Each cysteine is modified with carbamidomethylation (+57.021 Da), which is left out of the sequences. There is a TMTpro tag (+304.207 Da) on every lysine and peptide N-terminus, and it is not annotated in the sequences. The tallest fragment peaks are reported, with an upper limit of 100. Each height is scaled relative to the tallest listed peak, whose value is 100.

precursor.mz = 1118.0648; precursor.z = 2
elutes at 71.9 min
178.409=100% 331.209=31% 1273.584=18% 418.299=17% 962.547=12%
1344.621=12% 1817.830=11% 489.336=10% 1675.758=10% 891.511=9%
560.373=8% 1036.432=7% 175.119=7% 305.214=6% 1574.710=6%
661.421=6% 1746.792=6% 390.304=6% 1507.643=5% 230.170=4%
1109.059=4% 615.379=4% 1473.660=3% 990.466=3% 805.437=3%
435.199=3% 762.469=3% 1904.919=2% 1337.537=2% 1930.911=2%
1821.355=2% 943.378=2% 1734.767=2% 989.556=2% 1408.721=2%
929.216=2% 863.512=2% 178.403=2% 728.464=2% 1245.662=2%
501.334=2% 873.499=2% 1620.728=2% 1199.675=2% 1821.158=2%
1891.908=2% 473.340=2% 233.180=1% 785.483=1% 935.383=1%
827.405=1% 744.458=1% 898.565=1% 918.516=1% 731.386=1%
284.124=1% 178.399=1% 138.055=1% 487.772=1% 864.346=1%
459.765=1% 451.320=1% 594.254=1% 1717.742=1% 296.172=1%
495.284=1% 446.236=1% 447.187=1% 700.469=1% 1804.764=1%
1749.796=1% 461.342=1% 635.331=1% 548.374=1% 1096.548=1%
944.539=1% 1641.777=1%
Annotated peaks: y3 = 331.209 | y11 = 1273.584 | b1 = 418.299 | b7 = 962.547 | y12 = 1344.621 | y17 = 1817.830 | b2 = 489.336 | y15 = 1675.758 | b6 = 891.511 | b3 = 560.373 | y1 = 175.119 | cleaved tag = 305.214 | y14 = 1574.710 | b4 = 661.421 | y16 = 1746.792 | a1 = 390.304 | precursor-H2O++ = 1109.059 | y13 = 1473.660 | y8 = 990.466 | b5 = 762.469 | b15 = 1904.919 | b11 = 1408.721 | a6 = 863.512 | b10 = 1245.662 | b6-H2O = 873.499 | y7 = 827.405 | b5-H2O = 744.458 | internal PGE = 284.124 | internal PGEYF = 594.254 | y4 = 446.236 | internal PGEY = 447.187 | a2 = 461.342 | b7-H2O = 944.539
Rank 1: LAATTEAPGEYFFSDGVR 0.99
Modified residues: only the fixed ones | Precursor mass error: -1.3 ppm | Share of listed intensity explained: 53% | Bond coverage: 12 of 17 | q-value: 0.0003 | Protein: Inosine-5'-monophosphate dehydrogenase 1 (IMPDH1, P20839) | Position in protein: 390-407 | Observed mass: 2234.115 Da | Residues the ladder does not order: P8-E10, F12-S14, G16-V17

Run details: Taxonomy: Homo sapiens. Sample details: strain: HCT116; material: cell lysate; extract: soluble fraction after 48-58 °C heat gradient; multiplexed treatments: water control, O-acetyl-ADP-ribose, ADP-ribose, nicotinamide, NAD, AMP (1 mM each). Peptides were produced with trypsin as the protease. Spectra were acquired by HCD fragmentation; the instrument was Orbitrap Fusion Lumos.